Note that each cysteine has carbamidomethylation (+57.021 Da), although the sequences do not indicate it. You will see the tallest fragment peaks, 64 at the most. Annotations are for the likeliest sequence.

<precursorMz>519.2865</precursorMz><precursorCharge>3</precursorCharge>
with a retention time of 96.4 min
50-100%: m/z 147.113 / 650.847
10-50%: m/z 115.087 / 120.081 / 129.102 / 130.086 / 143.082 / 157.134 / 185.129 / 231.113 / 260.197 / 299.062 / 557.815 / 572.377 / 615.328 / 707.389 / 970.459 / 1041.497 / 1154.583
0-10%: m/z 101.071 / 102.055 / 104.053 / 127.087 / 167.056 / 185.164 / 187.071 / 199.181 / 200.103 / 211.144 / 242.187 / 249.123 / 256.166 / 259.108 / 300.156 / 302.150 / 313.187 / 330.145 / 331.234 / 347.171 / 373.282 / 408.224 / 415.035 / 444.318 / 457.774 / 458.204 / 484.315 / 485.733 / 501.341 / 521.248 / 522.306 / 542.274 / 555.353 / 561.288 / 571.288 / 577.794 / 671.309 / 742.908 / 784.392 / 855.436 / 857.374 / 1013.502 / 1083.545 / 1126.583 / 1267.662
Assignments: imm(Q) (101.071); imm(E) (102.055); a2 (115.087); y1-H2O (129.102); y1-NH3 (130.086); b2 (143.082); y1 (147.113); int. AI-CO (157.134); int. AI (185.129); int. AD (187.071); y2-H2O (242.187); b3 (256.166); y2 (260.197); int. IAD (300.156); y3 (331.234); y4 (444.318); y8(2+) (457.774); y5-H2O (555.353); y10(2+) (557.815); y11(2+) (615.328); y12(2+) (650.847); y13(2+) (707.389); y14(2+) (742.908)
Call: AAIADAEQRGELAIK (high, 99%)
Modifications: none; Formula: C66H114N20O23; Monoisotopic mass: 1554.8366 Da; Precursor error: +0.7 ppm; Share of listed intensity explained: 66%; Cleavages seen: 10 of 14; Source protein: Keratin, type II cytoskeletal 8 (KRT8, P05787); Protein's organism: Homo sapiens; Observed mass: 1554.838 Da

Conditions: The sample under study is from Homo sapiens. Sample details: method: Q Exactive, LC-MS/MS. Fragmentation was done with HCD.